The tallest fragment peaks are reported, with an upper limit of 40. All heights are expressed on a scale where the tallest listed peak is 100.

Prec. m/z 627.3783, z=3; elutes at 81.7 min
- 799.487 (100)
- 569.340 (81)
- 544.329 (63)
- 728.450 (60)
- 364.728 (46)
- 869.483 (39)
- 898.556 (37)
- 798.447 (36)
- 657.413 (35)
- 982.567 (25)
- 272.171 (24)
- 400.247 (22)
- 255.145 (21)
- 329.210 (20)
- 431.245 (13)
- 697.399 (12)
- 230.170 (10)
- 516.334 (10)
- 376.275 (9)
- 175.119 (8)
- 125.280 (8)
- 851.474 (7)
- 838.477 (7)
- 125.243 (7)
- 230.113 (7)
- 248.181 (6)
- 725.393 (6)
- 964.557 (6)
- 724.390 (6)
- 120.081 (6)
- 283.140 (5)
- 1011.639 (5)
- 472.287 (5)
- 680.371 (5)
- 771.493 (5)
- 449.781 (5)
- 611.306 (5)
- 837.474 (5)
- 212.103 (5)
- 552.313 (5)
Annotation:
175.119: y1
272.171: y2
472.287: y4
569.340: y5
697.399: y6
798.447: y7
869.483: y8
982.567: y9
431.245: b2
544.329: b3
657.413: b4
728.450: b5
799.487: b6
898.556: b7
1011.639: b8
255.145: y2-NH3
552.313: y5-NH3
680.371: y6-NH3
851.474: y8-H2O
964.557: y9-H2O
516.334: a3
771.493: a6
212.103: internal-TQ-H2O
230.113: internal-TQ
230.170: cleaved tag
Putative IDs:
1) [+229.1629]-SNLIAAVLATQPSIPR [99%]
Mods: a TMT 6/10/11-plex tag on the N-terminus
Molecular formula: C81[13C]4H147N22[15N]O24
Calculated mass: 1879.1094 Da
Mass error: +2.0 ppm
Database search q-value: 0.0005
Protein: RALBP1 associated Eps domain containing 1 (REPS1, A0A8C5FGJ4)
Taxon: Gadus morhua
Stretches of unproven order: S1-N2, S13-I14

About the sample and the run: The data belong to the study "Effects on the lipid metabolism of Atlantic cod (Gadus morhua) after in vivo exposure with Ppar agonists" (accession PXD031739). Organism of origin: Gadus morhua. Liver lysed in urea, trypsin digested, TMT 10-plex labelled, high-pH reversed-phase fractionated into 8 fractions, 2-hour nano-LC gradient, Q Exactive HF. Proteins were subjected to digestion with trypsin. Peptide fragmentation: HCD.